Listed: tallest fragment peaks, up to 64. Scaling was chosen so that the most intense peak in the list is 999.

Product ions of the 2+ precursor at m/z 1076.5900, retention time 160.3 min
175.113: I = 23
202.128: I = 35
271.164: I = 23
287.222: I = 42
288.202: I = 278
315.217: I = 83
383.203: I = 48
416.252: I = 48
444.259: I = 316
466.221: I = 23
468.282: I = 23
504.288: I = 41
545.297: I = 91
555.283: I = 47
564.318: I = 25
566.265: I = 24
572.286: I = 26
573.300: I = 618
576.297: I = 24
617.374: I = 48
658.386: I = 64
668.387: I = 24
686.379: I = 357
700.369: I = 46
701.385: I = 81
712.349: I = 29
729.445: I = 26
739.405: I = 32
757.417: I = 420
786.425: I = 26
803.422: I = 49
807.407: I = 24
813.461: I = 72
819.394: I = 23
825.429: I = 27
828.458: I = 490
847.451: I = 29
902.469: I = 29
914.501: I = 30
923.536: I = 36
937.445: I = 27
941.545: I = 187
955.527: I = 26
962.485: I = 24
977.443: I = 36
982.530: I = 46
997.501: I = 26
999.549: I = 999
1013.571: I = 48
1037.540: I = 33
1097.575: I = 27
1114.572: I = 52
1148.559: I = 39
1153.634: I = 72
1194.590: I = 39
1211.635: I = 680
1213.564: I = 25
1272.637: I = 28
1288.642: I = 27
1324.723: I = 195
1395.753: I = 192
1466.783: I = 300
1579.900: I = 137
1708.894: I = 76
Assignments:
y2: 288.20
y4: 504.29
y5: 617.37
y7: 803.42
y9: 999.55
y10: 1114.57
y11: 1211.64
y12: 1324.72
y13: 1395.75
y14: 1466.78
y15: 1579.90
y16: 1708.89
b1: 202.13
b2: 315.22
b3: 444.26
b4: 573.30
b5: 686.38
b6: 757.42
b7: 828.46
b8: 941.55
b10: 1153.63
y9-NH3: 982.53
y11-NH3: 1194.59
b4-H2O: 555.28
b6-H2O: 739.41
b8-H2O: 923.54
a2: 287.22
a5: 658.39
Peptide candidates: {"(+144.10)-GLEEIAALPDPVGEITDLR": "firm"}
Formula: C92[13C]3H158N23[15N]O32 | Monoisotopic mass: 2151.1545 Da | Explained intensity: 83% | From protein: Gamma-glutamyl phosphate reductase (proA, A0A2W1KJN2) | Taxon: Acidithiobacillus ferrooxidans | Precursor neutral mass: 2151.165 Da | Order taken from the database: P11-V12, G13-E14, T16-D17, L18-R19

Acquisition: The biological material was derived from Acidithiobacillus ferrooxidans ATCC 53993. Sample conditions: strain: ATCC 53993; material: cells; itraq mix: control (114), adapted to 100 mM CdSO4 (115), 60 min shock in 75 mM CdSO4 (116). The proteins were cleaved with trypsin. Note that the instrument was TripleTOF 5600.